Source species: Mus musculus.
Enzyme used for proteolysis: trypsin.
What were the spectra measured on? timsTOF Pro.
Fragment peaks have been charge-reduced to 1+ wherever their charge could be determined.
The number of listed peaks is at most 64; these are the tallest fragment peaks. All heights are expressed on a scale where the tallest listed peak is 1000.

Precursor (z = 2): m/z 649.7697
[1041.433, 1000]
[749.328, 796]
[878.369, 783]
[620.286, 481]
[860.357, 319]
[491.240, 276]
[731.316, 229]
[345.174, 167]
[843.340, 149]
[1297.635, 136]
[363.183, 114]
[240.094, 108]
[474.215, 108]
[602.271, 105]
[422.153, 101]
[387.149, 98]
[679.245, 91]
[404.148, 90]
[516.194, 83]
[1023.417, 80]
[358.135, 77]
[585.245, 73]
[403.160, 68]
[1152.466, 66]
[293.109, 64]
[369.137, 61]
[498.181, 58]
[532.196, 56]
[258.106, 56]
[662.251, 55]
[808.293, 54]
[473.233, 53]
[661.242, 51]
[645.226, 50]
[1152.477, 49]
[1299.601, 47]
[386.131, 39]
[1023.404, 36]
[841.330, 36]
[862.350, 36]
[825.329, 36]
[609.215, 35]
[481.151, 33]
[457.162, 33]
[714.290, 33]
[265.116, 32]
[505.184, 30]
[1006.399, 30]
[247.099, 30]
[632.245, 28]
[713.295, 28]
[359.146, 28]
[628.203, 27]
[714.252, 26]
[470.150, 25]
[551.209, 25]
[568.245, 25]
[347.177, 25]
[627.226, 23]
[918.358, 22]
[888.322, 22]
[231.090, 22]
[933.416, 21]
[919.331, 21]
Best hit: EQYEEEQESK, 99%
Modifications: none; Chemical formula: C53H79N13O25; Monoisotopic mass: 1297.5310 Da; Error: -4.7 ppm; Cleavages seen: 7 of 9; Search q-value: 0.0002; Protein's organism: Mus musculus; Measured neutral mass: 1297.525 Da
Ions assigned:
[1041.433, 1000] [y8]
[749.328, 796] [y6]
[878.369, 783] [y7]
[620.286, 481] [y5]
[860.357, 319] [y7-H2O]
[491.240, 276] [y4]
[731.316, 229] [y6-H2O]
[345.174, 167] [y3-H2O]
[843.340, 149] [n/a]
[1297.635, 136] [n/a]
[363.183, 114] [y3]
[240.094, 108] [b2-H2O]
[474.215, 108] [y4-NH3]
[602.271, 105] [y5-H2O]
[422.153, 101] [int YEE]
[387.149, 98] [int EEQ]
[679.245, 91] [b5]
[404.148, 90] [b3-NH3]
[516.194, 83] [n/a]
[1023.417, 80] [y8-H2O]
[358.135, 77] [n/a]
[585.245, 73] [y9++]
[403.160, 68] [b3-H2O]
[1152.466, 66] [y9-NH3]
[293.109, 64] [int YE]
[369.137, 61] [int EEQ-H2O]
[498.181, 58] [n/a]
[532.196, 56] [b4-H2O]
[258.106, 56] [b2]
[662.251, 55] [n/a]
[808.293, 54] [b6]
[473.233, 53] [y4-H2O]
[661.242, 51] [b5-H2O]
[645.226, 50] [n/a]
[1152.477, 49] [n/a]
[1299.601, 47] [n/a]
[386.131, 39] [n/a]
[1023.404, 36] [n/a]
[841.330, 36] [n/a]
[862.350, 36] [n/a]
[825.329, 36] [n/a]
[609.215, 35] [n/a]
[481.151, 33] [n/a]
[457.162, 33] [n/a]
[714.290, 33] [n/a]
[265.116, 32] [int YE-CO]
[505.184, 30] [n/a]
[1006.399, 30] [n/a]
[247.099, 30] [n/a]
[632.245, 28] [n/a]
[713.295, 28] [n/a]
[359.146, 28] [n/a]
[628.203, 27] [n/a]
[714.252, 26] [n/a]
[470.150, 25] [n/a]
[551.209, 25] [n/a]
[568.245, 25] [n/a]
[347.177, 25] [n/a]
[627.226, 23] [n/a]
[918.358, 22] [b7-H2O]
[888.322, 22] [n/a]
[231.090, 22] [n/a]
[933.416, 21] [n/a]
[919.331, 21] [b7-NH3]